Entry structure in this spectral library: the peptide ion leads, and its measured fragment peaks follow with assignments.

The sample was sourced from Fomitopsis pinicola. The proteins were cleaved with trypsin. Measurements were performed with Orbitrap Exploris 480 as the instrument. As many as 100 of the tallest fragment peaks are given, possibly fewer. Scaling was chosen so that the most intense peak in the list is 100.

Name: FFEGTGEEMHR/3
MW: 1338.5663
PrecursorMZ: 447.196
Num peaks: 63
120.081 66 immonium F
129.102 32
130.086 8
143.082 2
145.097 21
147.113 14
149.023 29
149.045 12
150.046 3
151.042 5
157.133 14
167.035 6
167.056 14
168.057 5
169.052 5
173.092 15
175.118 9 y1
185.128 3
185.165 4
201.088 5
223.065 8
225.043 6
226.534 11
226.566 11
227.176 2
234.145 5
240.136 2
246.182 4
249.124 4
251.575 2
267.150 7 a2
275.208 5
277.118 3
286.444 2
312.175 3 y2
326.986 3
330.917 4
341.018 6
342.019 7
343.017 20
344.012 3
359.029 31
360.029 44
361.026 100
428.842 3
429.090 3
431.089 9
441.561 3
443.219 3 y3
458.702 2 y8^2
489.337 8
533.974 3
536.797 3
550.794 2
558.272 2
572.258 4 y4
589.419 2
602.231 2
607.322 4
614.295 3
758.323 5 y6
916.398 4 y8
964.531 3
Confidence: 99%